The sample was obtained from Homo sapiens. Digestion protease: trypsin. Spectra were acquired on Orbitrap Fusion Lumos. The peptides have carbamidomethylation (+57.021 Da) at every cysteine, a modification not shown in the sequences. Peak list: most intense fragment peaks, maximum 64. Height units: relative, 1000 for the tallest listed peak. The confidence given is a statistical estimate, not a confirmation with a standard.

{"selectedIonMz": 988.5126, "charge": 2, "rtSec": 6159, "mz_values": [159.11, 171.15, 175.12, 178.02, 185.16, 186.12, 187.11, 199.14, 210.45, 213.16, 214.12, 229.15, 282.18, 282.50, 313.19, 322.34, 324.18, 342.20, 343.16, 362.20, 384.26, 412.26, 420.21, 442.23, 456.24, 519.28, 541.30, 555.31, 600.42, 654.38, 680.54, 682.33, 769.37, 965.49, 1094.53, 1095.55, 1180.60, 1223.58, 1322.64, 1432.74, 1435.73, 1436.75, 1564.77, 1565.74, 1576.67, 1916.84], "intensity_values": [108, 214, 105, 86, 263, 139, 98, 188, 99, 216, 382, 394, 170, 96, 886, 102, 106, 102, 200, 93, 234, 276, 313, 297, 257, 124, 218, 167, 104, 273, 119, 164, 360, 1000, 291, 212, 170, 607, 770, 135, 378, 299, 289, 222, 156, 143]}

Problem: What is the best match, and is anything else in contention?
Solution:
  VVNVEIVEEPVSYVSGEK (99%)

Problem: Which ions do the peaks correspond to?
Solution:
159.11  internal VS-CO
171.15  a2+
185.16  internal IV-CO
186.12  internal VN-CO
187.11  internal VS
199.14  b2+
213.16  internal IV
214.12  internal VN
313.19  b3+
342.20  internal VEI
343.16  internal NVE
384.26  a4+
412.26  b4+
420.21  y4+
442.23  internal VNVE
456.24  internal NVEI
519.28  y5+
541.30  b5+
654.38  b6+
682.33  y6+
769.37  y7+
965.49  y9+
1094.53  y10+
1223.58  y11+
1322.64  y12+
1435.73  y13+
1564.77  y14+

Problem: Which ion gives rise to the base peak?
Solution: You are looking at y9+ at m/z 965.49, which corresponds to the last 9 residues (PVSYVSGEK), charge 1+.